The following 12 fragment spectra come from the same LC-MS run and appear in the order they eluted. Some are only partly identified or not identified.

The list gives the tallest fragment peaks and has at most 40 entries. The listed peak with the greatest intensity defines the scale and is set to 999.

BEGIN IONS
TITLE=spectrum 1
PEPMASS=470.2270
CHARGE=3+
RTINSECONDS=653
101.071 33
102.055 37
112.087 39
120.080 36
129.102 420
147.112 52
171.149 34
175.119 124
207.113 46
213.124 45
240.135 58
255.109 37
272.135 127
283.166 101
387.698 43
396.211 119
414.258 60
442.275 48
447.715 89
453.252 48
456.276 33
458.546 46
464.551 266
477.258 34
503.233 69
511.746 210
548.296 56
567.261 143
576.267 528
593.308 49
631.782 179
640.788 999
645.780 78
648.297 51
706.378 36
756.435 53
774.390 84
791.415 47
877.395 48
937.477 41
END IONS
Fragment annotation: imm. E (102.06); y1-H2O (129.10); y1 (147.11); p-NH3+++ (464.55); y6 (593.31); b14++ (631.78); y14++ (648.30); y7 (706.38); y10 (937.48)
Assignment: LGN(deam)GESSGLGKTCGK, 60%

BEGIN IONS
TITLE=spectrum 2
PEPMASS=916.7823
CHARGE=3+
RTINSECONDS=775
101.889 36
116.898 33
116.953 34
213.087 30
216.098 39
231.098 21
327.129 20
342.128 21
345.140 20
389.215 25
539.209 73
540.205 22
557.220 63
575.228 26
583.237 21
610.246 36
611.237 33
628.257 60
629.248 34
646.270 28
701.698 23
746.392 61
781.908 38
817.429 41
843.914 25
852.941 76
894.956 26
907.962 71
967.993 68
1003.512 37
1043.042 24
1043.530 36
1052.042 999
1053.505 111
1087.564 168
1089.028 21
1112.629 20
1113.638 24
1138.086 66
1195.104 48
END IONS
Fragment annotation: b2-H2O (213.09); int(NT) (216.10); b2 (231.10); int(TEN-H2O) (327.13); b3-H2O (342.13); int(TEN) (345.14); b5-H2O (557.22); b5 (575.23); b6-H2O (628.26); b6-NH3 (629.25); b6 (646.27); y15++ (746.39); y16++ (781.91); y17++ (817.43); y18++ (852.94); y20++ (967.99); y21++ (1003.51); y22-H2O++ (1043.04); y22-NH3++ (1043.53); y22++ (1052.04); y23++ (1087.56); y24++ (1138.09); y25++ (1195.10)
Assignment: ETENTAPATEAAAPAQAQQPATGGRGPR, 90%
Calculated mass: 2747.3223 Da | Matched intensity: 76%

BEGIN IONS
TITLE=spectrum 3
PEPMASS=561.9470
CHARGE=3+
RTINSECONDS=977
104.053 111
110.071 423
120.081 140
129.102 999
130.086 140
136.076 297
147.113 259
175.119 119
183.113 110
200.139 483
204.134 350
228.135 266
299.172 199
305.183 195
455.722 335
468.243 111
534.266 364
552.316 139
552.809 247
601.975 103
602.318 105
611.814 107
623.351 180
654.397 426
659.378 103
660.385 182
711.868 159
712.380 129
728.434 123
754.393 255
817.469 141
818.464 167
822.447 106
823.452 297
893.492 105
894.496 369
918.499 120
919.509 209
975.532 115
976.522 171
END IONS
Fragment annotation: imm. M (104.05); imm. F (120.08); y1-H2O (129.10); y1-NH3 (130.09); y1 (147.11); b2-NH3 (183.11); b2 (200.14); y5 (623.35); y6 (754.39)
Assignment: AKTNDDNGLMNFSKK picked at isotope +1, 90%
Calculated mass: 1681.8094 Da | Matched intensity: 30%

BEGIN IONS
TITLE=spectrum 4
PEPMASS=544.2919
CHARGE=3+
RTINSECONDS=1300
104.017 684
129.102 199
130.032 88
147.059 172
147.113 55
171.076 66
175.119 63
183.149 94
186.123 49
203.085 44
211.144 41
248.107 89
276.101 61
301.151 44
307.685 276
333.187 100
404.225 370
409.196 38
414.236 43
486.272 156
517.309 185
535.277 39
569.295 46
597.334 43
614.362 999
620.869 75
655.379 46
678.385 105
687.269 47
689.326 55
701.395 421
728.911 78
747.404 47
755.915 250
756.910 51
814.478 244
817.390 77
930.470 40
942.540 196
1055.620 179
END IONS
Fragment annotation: a1 (147.06); y1 (175.12); int(PI-CO) (183.15); int(GK) (186.12); int(PI) (211.14); a2 (248.11); b2 (276.10); int(DGK) (301.15); y6++ (307.69); y3 (333.19); y4 (404.23); b7++ (409.20); int(DGKL) (414.24); y14+++ (486.27); y5 (517.31); y6-NH3 (597.33); y6 (614.36); y12++ (620.87); y13++ (678.39); b6 (689.33); y7 (701.40); y14++ (728.91); y8 (814.48); b7 (817.39); b8 (930.47); y9 (942.54); y10 (1055.62)
Assignment: C(pam)TDGKLQLSPIAGTR, 90%
Calculated mass: 1629.8508 Da | Matched intensity: 72%

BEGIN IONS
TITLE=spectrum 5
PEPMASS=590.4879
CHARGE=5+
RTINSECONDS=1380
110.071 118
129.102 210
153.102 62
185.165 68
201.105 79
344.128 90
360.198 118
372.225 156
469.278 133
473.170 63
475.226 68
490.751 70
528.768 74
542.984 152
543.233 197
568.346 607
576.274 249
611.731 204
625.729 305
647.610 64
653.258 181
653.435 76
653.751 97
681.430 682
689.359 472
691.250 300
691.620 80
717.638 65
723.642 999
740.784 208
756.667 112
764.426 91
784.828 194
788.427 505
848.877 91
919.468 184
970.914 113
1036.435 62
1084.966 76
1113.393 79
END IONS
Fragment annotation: imm. H (110.07); y3 (360.20); b4 (372.23); b5 (469.28); y4 (475.23); y9++ (528.77); b6 (568.35); y5 (576.27); a7 (653.44); b7 (681.43); y6 (689.36); y20+++ (723.64); y21+++ (756.67); y7 (788.43); y8 (919.47); y19++ (1036.44); y20++ (1084.97)
Assignment: SKGVPVIVPM(ox)DE(-h2o)KGHCGGCHMVITDNAR, 15%; or SKGVPVIVPMD(-h2o)EKGH(ox)CGGCHMVITDNAR, 10%; or SKGVPVIVPM(ox)D(-h2o)EKGHCGGCHMVITDNAR, 10%

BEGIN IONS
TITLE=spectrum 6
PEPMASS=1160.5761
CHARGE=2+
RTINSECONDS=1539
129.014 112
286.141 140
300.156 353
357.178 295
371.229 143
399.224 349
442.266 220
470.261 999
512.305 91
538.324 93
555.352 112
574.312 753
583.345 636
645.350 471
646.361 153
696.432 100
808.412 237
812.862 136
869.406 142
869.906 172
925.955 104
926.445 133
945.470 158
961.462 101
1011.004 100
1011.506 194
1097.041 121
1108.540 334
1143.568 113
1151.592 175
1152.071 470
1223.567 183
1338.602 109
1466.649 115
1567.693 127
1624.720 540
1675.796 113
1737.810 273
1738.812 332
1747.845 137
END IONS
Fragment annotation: int(ADV) (286.14); b3 (300.16); int(ADVA) (357.18); a4 (371.23); b4 (399.22); a5 (442.27); b5 (470.26); a6 (555.35); y4 (574.31); b6 (583.35); y5 (645.35); b7 (696.43); y6 (808.41); y13++ (812.86); y14++ (869.41); y14++ isotope (869.91); y15++ (925.96); y7 (945.47); y16++ (961.46); y17++ (1011.00); y17++ isotope (1011.51); y8 (1108.54); p-NH3++ (1152.07); y9 (1223.57); y10 (1338.60); y11 (1466.65); y12 (1567.69); y13 (1624.72); b15 (1675.80); y14 (1737.81); y14 isotope (1738.81)
Assignment: LADVAIIGTQDDYHYAPC(pam)RK, 70%

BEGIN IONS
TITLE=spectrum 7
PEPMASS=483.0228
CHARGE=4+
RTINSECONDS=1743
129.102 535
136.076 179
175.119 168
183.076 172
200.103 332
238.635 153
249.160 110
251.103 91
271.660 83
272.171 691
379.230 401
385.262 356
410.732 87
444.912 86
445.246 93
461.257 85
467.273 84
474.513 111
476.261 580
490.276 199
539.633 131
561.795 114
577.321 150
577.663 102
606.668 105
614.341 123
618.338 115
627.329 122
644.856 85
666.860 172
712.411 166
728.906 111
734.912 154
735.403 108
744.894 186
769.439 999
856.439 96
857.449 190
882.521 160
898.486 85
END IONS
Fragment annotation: imm. Y (136.08); y1 (175.12); b2-NH3 (183.08); b2 (200.10); y2 (272.17); y14+++ (539.63); y15+++ (577.32); y11++ (644.86); y6 (712.41); y13++ (744.89); y7 (769.44); y8 (882.52)
Assignment: AQLKAEKDYIGLT(-h2o)MLPR, 85%
Calculated mass: 1928.0554 Da | Matched intensity: 42%

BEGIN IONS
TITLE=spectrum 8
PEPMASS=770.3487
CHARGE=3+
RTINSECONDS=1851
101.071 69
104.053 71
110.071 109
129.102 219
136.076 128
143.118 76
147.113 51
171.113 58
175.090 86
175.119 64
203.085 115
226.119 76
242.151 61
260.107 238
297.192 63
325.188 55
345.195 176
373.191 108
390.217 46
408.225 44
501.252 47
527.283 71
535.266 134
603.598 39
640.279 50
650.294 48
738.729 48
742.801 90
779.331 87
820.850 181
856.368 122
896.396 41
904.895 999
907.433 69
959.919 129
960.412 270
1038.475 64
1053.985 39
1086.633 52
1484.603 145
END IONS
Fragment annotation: imm. Q (101.07); imm. M (104.05); int(GL-CO) (143.12); int(GL) (171.11); a2 (175.09); y1 (175.12); b2 (203.09); int(QP) (226.12); int(LQ) (242.15); b3 (260.11); int(PAGV) (325.19); a4 (345.20); b4 (373.19); b5 (501.25); y5 (535.27); y6 (650.29); y13++ (742.80); y7 (779.33); y15++ (820.85); y16++ (856.37); y17++ (904.90); y8 (907.43); y18-H2O++ (959.92); y18-NH3++ (960.41); y20++ (1053.99); y13 (1484.60)
Assignment: MAGLQPAGVCCE(-h2o)IM(ox)KEDGTMAR, 85%
Calculated mass: 2308.0142 Da | Matched intensity: 78%

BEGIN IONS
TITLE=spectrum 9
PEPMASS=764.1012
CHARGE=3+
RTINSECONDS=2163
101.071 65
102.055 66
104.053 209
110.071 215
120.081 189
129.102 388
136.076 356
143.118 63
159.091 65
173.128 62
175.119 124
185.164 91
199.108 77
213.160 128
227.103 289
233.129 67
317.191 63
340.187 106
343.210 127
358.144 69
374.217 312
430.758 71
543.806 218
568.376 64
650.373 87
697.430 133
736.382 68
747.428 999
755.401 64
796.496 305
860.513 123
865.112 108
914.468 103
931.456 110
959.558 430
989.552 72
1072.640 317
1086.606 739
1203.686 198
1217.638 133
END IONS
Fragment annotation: imm. E (102.06); imm. M (104.05); imm. H (110.07); b3-H2O++ (120.08); imm. Y (136.08); y1 (175.12); int(VL-CO) (185.16); int(PE-CO) (199.11); int(VL) (213.16); int(PE) (227.10); int(PEI) (340.19); y3 (343.21); int(MPE) (358.14); y7++ (374.22); y8++ (430.76); y10++ (543.81); b6 (568.38); y6 (650.37); b7 (697.43); y7 (747.43); b8 (796.50); y8 (860.51); b9 (959.56); y9 (989.55); b10 (1072.64); y10 (1086.61); b11 (1203.69); y11 (1217.64)
Assignment: KGAVLVEVYIMPEIPGHLPAR picked at isotope +1, 99%
Calculated mass: 2288.2715 Da | Matched intensity: 84%

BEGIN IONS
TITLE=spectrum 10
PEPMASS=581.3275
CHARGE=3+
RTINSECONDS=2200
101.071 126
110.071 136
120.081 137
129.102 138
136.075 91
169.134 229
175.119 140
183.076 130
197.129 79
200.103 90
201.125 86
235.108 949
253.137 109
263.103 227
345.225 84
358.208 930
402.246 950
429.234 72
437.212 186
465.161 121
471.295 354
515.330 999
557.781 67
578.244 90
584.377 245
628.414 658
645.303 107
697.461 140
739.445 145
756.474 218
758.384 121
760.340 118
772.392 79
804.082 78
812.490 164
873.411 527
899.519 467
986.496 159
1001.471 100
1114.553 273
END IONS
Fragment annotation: imm. Q (101.07); y1 (175.12); y3 (345.23); y4 (402.25); b8++ (437.21); y5 (515.33); b10++ (557.78); y6 (628.41); b6 (645.30); y7-NH3 (739.45); y7 (756.47); b7 (758.38); b8 (873.41); b9 (986.50); b10 (1114.55)
Assignment: IKDC(pam)GGIDLQILGIGR, 70%

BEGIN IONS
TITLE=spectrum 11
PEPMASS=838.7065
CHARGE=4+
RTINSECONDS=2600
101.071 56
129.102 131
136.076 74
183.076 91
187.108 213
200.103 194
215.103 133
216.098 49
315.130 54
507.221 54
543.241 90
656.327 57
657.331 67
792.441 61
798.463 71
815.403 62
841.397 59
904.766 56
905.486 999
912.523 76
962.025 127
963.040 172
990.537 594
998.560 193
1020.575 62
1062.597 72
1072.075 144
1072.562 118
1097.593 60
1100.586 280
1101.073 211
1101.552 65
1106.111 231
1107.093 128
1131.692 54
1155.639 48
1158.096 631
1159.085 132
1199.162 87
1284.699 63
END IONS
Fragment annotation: imm. Q (101.07); y1-H2O (129.10); imm. Y (136.08); a2 (187.11); b2 (215.10); b5 (543.24); b6 (656.33); b6 isotope (657.33); y14++ (798.46); b8 (841.40); y16++ (912.52); y17++ (963.04); y18++ (998.56); y19++ (1062.60); y20-NH3++ (1097.59); y20++ (1106.11); y10 (1131.69); y21++ (1155.64); y22++ (1199.16)
Assignment: DVAQEIQGLSVSQATDILSYTPKKGAYLLNK picked at isotope +1, 90%
Calculated mass: 3349.7769 Da | Matched intensity: 32%

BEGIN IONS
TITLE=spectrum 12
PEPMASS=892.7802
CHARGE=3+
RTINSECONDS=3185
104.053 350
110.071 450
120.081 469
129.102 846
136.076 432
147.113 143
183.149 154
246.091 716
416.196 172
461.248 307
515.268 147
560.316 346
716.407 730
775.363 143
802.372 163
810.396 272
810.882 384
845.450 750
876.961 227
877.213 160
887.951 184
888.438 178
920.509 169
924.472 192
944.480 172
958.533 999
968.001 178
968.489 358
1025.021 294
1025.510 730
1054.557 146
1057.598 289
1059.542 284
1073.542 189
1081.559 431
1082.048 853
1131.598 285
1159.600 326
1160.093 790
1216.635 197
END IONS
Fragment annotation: imm. M (104.05); b2 (246.09); b4 (416.20); y5 (461.25); b5 (515.27); y6 (560.32); y8 (716.41); y9 (845.45); y20++ (924.47); y10 (958.53); y22++ (1025.02); y11 (1057.60); y23++ (1081.56); y25++ (1159.60); y25++ isotope (1160.09)
Assignment: MNIGVLNSGGDSPGLNAVIEGVVGAASR, carrying a sodium ion in place of a proton (+21.982 Da) at an undetermined site, 40%

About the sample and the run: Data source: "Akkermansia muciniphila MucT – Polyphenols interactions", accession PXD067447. The sample under study is from Akkermansia muciniphila ATCC BAA-835. The sample: strain: MucT (ATCC BAA-835); material: cells; medium: basal medium; treatment: vehicle control; time: 21 h. The proteins underwent trypsin digestion. MS/MS on Orbitrap Exploris 480, fragmentation by HCD.